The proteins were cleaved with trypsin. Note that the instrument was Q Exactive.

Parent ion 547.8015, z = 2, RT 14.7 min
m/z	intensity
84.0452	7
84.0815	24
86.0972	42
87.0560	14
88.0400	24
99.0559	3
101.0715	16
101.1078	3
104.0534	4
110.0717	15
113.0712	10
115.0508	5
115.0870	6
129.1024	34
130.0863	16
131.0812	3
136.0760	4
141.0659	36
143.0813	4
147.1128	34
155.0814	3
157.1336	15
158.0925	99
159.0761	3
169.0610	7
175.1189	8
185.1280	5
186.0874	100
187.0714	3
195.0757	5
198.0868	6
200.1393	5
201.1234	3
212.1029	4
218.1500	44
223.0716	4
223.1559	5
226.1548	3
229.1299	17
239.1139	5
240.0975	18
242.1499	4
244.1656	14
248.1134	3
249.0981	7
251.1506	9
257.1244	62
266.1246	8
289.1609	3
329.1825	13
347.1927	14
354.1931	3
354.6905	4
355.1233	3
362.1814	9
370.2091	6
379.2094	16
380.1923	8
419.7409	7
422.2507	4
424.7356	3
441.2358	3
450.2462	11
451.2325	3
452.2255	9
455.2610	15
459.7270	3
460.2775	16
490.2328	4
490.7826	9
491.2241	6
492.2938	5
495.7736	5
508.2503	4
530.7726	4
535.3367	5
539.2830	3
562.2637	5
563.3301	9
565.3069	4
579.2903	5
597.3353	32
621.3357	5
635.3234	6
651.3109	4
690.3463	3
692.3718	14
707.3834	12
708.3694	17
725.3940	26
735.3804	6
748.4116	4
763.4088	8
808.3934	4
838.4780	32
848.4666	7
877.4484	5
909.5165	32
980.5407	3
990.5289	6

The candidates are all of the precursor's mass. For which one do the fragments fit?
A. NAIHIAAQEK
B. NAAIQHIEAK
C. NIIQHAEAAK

Choose B, NAAIQHIEAK. Ion matches (b and y): 6 for A, 17 for B and 5 for C.

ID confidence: confident, 99%
What each peak is: [(186.0874, "b(2)+"), (158.0925, "a(2)+"), (257.1244, "b(3)+"), (218.1500, "y(2)+"), (86.0972, "Imm-L/I"), (147.1128, "y(1)+"), (129.1024, "y(1)-H2O+"), (909.5165, "y(8)+"), (838.4780, "y(7)+"), (597.3353, "y(5)+"), (725.3940, "y(6)+"), (84.0815, "Imm-K-NH3"), (240.0975, "b(3)-NH3+"), (229.1299, "a(3)+"), (708.3694, "y(6)-NH3+"), (101.0715, "Imm-Q"), (130.0863, "y(1)-NH3+"), (460.2775, "y(4)+"), (379.2094, "int IQH"), (110.0717, "Imm-H"), (455.2610, "y(8)++"), (157.1336, "int AI-CO"), (347.1927, "y(3)+"), (87.0560, "a(1)+"), (329.1825, "y(3)-H2O+"), (707.3834, "y(6)-H2O+"), (450.2462, "int AIQH"), (490.7826, "y(9)++"), (251.1506, "int HI"), (362.1814, "int HIE-H2O"), (380.1923, "int HIE"), (266.1246, "int QH"), (84.0452, "Imm-E-H2O"), (419.7409, "y(7)++"), (169.0610, "b(2)-NH3+"), (115.0870, "int AA-CO"), (370.2091, "b(4)+"), (635.3234, "b(6)+"), (185.1280, "int AI"), (239.1139, "b(3)-H2O+"), (200.1393, "y(2)-H2O+"), (223.1559, "int HI-CO"), (877.4484, "b(8)+"), (492.2938, "int IQHI"), (748.4116, "b(7)+"), (143.0813, "int AA"), (242.1499, "int IQ"), (354.6905, "y(6)-NH3++"), (508.2503, "int QHIE"), (451.2325, "int HIEA"), (539.2830, "p-NH3++"), (101.1078, "Imm-K"), (201.1234, "y(2)-NH3+"), (354.1931, "y(6)-H2O++")]